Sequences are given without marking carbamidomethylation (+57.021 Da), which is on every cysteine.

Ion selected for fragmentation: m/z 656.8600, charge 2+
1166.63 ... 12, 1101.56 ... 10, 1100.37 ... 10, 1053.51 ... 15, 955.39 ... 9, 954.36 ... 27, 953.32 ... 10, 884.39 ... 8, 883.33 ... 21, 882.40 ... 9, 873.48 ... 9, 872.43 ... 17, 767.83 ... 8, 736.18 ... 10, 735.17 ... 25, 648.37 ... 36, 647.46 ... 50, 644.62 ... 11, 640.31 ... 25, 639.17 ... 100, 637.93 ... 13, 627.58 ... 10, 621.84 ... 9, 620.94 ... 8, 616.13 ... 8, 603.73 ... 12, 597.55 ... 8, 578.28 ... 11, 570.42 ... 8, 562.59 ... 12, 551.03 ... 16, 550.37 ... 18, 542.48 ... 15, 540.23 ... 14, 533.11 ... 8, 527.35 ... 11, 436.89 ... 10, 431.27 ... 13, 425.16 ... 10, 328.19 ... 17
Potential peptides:
  VIDLHSSSEVVK 99%
Modified residues: none | Measured neutral mass: 1311.705 Da
Annotation: a5 = 550.37 | y8 = 872.43 | b3 = 328.19 | y10(2+) = 551.03 | b11 = 1166.63 | b5 = 578.28 | y8(2+) = 436.89 | y8 M+1 = 873.48

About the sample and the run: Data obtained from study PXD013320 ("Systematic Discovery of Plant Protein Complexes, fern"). Species of origin: Ceratopteris richardii. Sample details: run type: fraction series; material: frond extract; extract: native extract, size exclusion chromatography. Peptides were produced with trypsin as the protease. MS instrument: Orbitrap Fusion. The fragment scans are low resolution (about ±0.5 m/z).